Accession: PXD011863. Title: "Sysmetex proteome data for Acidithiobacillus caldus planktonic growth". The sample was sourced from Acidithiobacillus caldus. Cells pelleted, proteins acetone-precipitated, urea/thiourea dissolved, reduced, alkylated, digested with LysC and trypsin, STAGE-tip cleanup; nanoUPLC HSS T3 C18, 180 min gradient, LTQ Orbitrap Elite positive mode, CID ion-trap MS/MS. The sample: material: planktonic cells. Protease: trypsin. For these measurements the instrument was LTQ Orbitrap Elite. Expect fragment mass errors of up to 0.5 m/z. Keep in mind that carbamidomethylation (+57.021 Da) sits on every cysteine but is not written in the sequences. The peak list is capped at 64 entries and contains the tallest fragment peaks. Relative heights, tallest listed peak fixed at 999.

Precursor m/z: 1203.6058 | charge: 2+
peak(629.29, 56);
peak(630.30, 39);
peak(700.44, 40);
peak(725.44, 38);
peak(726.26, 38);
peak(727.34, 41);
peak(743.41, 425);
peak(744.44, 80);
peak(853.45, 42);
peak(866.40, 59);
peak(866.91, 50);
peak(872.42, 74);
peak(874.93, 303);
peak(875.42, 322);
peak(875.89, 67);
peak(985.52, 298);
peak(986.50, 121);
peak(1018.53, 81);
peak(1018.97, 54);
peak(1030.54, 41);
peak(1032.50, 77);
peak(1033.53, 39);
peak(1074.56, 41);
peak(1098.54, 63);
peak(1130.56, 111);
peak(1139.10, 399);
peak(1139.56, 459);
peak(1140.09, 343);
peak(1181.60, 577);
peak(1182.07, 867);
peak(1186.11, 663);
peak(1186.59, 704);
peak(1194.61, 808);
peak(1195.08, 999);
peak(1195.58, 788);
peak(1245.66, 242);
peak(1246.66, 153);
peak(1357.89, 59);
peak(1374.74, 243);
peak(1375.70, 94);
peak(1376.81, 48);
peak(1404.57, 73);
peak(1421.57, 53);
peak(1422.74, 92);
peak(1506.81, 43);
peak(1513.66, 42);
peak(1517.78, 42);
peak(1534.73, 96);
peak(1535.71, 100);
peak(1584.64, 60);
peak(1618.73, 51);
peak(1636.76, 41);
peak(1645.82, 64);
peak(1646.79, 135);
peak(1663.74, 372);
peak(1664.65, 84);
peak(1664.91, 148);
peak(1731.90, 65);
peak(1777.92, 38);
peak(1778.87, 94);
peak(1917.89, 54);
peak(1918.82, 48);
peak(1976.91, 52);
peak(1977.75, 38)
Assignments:
629.29 → y6
743.41 → y7 +N
872.42 → y8 +E
985.52 → y9 +L
1098.54 → y10 +I
1245.66 → y11 +F
1374.74 → y12 +E
875.42 → y15(2+) +FAR
1018.53 → y18(2+) +TGE
1139.56 → y20(2+) +IQ
1032.50 → b9
1421.57 → b12 +EFI
1534.73 → b13 +L
1663.74 → b14 +E
1777.92 → b15 +N
1976.91 → b17 +QA
725.44 → y7-18
1731.90 → y15-17
1917.89 → y17-17
1517.78 → b13-17
1645.82 → b14-18
1646.79 → b14-17
1506.81 → a13
1130.56 → y20-18(2+) or y20-17(2+)
1195.08 → prec-18(2+)
744.44 → y7 M+1
986.50 → y9 M+1
1033.53 → b9 M+1
1246.66 → y11 M+1
1375.70 → y12 M+1
1535.71 → b13 M+1
1664.65 → b14 M+1
1918.82 → y17-17 M+1
1977.75 → b17 M+1
Top candidate: EIQTGEFAREFILENQAGTPR - 0.99
Elemental formula: C105H164N30O35
Theoretical neutral mass: 2405.1975 Da
Precursor mass error: -0.2 ppm
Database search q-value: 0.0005
Observed mass: 2405.197 Da